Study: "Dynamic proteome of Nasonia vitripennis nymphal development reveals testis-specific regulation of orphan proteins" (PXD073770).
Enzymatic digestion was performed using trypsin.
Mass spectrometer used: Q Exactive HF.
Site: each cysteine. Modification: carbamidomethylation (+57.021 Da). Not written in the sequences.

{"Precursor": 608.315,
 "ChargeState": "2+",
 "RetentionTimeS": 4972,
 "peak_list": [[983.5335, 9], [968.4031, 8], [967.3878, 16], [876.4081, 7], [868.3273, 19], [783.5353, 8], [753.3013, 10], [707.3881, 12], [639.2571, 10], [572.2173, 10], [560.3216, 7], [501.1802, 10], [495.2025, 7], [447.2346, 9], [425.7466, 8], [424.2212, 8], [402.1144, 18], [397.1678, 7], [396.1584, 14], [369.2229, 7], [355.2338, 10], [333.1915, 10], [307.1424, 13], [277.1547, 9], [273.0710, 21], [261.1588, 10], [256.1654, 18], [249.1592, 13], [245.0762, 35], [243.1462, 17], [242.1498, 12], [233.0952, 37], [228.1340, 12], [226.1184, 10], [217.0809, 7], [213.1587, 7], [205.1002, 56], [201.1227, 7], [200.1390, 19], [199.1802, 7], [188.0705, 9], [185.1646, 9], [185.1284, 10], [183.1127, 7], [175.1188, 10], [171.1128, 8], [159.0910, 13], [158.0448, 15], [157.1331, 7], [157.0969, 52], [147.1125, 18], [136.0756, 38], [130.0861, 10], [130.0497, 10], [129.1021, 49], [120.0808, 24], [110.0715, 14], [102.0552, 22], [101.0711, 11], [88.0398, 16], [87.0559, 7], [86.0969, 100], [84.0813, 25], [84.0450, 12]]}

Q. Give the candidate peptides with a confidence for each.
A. TMYLFLNKW
Match probability: 99%

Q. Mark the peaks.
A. {"imm. K-NH3": 84.0813, "imm. L/I": 86.0969, "imm. N": 87.0559, "imm. F": 120.0808, "imm. Y": 136.0756, "imm. W": 159.0910, "b2": 233.0952, "y2": 333.1915, "b3": 396.1584, "YLF internal": 424.2212, "y3": 447.2346, "y4": 560.3216, "y5": 707.3881, "y7": 983.5335}

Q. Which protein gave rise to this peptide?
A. ATP synthase subunit 8 (atp8, B5T2V5), residues 44 to 52.